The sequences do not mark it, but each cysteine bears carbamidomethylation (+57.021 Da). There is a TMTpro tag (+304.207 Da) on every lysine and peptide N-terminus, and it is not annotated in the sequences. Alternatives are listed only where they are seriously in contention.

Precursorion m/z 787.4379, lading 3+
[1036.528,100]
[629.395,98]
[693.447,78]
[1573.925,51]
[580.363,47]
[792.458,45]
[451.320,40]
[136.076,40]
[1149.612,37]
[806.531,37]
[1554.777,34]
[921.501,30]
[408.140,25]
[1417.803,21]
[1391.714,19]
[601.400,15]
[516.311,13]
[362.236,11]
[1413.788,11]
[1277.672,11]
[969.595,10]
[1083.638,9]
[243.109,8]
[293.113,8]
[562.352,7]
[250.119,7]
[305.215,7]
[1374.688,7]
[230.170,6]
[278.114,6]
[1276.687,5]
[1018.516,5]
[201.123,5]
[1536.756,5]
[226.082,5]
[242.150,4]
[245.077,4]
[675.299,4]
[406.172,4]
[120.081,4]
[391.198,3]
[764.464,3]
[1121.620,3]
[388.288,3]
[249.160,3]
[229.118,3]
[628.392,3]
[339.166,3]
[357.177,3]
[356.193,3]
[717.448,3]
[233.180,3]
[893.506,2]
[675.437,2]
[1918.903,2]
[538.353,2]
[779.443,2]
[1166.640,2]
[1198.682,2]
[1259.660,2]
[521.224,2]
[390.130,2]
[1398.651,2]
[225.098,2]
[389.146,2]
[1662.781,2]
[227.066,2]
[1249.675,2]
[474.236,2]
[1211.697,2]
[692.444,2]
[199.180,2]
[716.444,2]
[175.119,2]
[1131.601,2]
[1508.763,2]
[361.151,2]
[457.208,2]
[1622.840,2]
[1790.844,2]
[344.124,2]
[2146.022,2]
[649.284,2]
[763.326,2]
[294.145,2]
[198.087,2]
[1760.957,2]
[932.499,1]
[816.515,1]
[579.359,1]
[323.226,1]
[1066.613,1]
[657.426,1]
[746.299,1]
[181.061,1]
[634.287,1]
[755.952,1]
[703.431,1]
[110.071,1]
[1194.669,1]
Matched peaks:
| m/z | ion |
|---|---|
| 136.076 | imm Y |
| 201.123 | internal DL-CO |
| 227.066 | internal ED-H2O |
| 229.118 | internal DL |
| 242.150 | internal LQ |
| 243.109 | internal QN |
| 245.077 | internal ED |
| 250.119 | internal NY-CO |
| 278.114 | internal NY |
| 293.113 | internal YE |
| 305.215 | tag ion |
| 356.193 | internal LQN |
| 357.177 | internal DLQ |
| 362.236 | b1 |
| 390.130 | internal YED-H2O |
| 391.198 | internal NYI |
| 406.172 | internal QNY |
| 408.140 | internal YED |
| 451.320 | y1 |
| 516.311 | b3 |
| 521.224 | internal IYED |
| 562.352 | y2-H2O |
| 580.363 | y2 |
| 601.400 | a4 |
| 629.395 | b4 |
| 675.299 | internal PGIYED |
| 675.437 | y3-H2O |
| 693.447 | y3 |
| 764.464 | a5 |
| 792.458 | b5 |
| 806.531 | y4 |
| 893.506 | a6 |
| 921.501 | b6 |
| 969.595 | y5 |
| 1018.516 | b7-H2O |
| 1036.528 | b7 |
| 1066.613 | y6-NH3 |
| 1083.638 | y6 |
| 1121.620 | a8 |
| 1131.601 | b8-H2O |
| 1149.612 | b8 |
| 1194.669 | y7-NH3 |
| 1211.697 | y7 |
| 1249.675 | a9 |
| 1259.660 | b9-H2O |
| 1277.672 | b9 |
| 1374.688 | b10-NH3 |
| 1391.714 | b10 |
| 1536.756 | b11-H2O |
| 1554.777 | b11 |
Assignment: GPGIYEDLQNYILEK - 0.99
Chemical formula: C96[13C]14H172N20[15N]4O32
Calculated mass: 2359.2921 Da
Precursor error: -0.1 ppm
Cleavages seen: 13 of 14
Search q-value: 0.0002
Protein: Thioredoxin-related transmembrane protein 4 (Tmx4, G3V912)
Organism: Rattus norvegicus
Measured neutral mass: 2359.292 Da

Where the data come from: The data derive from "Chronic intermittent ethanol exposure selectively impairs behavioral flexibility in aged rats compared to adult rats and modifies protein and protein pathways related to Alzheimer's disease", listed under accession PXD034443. Species sampled: Rattus norvegicus. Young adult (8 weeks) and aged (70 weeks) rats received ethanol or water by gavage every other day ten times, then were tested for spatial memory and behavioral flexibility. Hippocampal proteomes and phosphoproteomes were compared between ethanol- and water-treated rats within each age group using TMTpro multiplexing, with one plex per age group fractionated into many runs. Recorded for this sample: material: hippocampus; time: young adult (8 weeks old at start); tmt mix: ethanol gavage and water gavage rats; fraction: 3. The digestion used trypsin. Acquired on Q Exactive HF.